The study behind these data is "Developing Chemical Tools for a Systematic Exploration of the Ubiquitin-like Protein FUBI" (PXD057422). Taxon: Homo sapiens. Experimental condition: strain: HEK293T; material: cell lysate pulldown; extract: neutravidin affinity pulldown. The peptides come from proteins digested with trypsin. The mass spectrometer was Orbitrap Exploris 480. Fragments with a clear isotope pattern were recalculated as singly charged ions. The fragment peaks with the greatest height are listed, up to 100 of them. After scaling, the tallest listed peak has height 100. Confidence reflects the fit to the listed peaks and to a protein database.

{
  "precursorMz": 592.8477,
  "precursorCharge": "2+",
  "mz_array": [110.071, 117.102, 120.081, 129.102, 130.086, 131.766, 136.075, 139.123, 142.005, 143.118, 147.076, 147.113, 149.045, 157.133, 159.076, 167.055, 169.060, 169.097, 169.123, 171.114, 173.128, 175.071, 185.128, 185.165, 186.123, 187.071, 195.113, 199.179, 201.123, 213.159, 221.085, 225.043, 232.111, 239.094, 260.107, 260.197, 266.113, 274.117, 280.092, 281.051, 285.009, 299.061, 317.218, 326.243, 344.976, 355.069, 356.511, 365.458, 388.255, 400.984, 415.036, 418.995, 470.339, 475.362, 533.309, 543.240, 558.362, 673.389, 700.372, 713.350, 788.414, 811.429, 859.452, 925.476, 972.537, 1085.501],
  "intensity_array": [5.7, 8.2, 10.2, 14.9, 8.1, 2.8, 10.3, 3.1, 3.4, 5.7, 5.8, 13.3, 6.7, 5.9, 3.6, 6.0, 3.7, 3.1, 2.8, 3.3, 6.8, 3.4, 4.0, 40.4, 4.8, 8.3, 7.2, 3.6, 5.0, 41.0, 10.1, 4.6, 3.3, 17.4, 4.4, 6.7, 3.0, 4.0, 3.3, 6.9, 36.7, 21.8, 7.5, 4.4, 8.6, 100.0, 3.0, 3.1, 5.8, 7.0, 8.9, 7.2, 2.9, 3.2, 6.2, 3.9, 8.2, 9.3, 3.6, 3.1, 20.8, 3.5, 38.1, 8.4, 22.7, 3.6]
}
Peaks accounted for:
129.102	y1-H2O
130.086	y1-NH3
147.113	y1
185.165	a2
213.159	b2
317.218	y3
326.243	b3
388.255	y4
558.362	y6
673.389	y7
788.414	y8
859.452	y9
972.537	y10
Candidates, best first:
1. VLIAN[+0.9840]N[+0.9840]GIAAVK, probability 99%
PTMs: deamidation on N5 and deamidation on N6 | Monoisotopic mass: 1183.6812 Da | Explained intensity: 35% | Backbone bonds with an ion: 8 of 11